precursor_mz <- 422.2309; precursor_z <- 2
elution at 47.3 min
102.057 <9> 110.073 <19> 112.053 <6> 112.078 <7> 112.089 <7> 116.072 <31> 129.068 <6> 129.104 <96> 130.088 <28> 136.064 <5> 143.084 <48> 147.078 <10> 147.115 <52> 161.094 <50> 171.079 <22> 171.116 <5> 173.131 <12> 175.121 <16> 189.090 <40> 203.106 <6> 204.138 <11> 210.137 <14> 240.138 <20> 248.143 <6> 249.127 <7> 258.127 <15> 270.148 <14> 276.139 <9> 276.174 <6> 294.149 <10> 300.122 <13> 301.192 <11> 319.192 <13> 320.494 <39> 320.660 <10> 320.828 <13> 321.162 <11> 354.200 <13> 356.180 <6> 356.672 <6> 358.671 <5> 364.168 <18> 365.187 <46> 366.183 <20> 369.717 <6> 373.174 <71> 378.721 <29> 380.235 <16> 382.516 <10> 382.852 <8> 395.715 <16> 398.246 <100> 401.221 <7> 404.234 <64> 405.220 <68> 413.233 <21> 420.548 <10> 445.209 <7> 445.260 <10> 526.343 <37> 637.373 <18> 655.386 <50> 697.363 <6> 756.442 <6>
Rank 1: STEKPPGK, firm, 99%
Mods: none; Elemental formula: C36H62N10O13; Theoretical neutral mass: 842.4498 Da; Precursor error: -3.0 ppm; Explained intensity: 46%; Bond coverage: 7 of 7; Organism: Homo sapiens; Order taken from the database: none
Labelled peaks: {"y1": 147.115, "y2": 204.138, "y3": 301.192, "y4": 398.246, "y5": 526.343, "y6": 655.386, "y7": 756.442, "y7 2+": 378.721, "b2": 189.090, "b7": 697.363, "y1-H2O": 129.104, "y1-NH3": 130.088, "y4-H2O": 380.235, "y6-H2O": 637.373, "y6-H2O 2+": 319.192, "y7-H2O 2+": 369.717, "b2-H2O": 171.079, "b3-H2O": 300.122, "a2": 161.094, "prec-H2O 2+": 413.233, "Imm-E": 102.057}

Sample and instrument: Species: Homo sapiens. Conditions of this sample: extract: multidrug inhibitor bead kinase enrichment; method: 2 m monolithic silica-C18 column, Q Exactive. Protease used: trypsin. Fragmentation was carried out by HCD.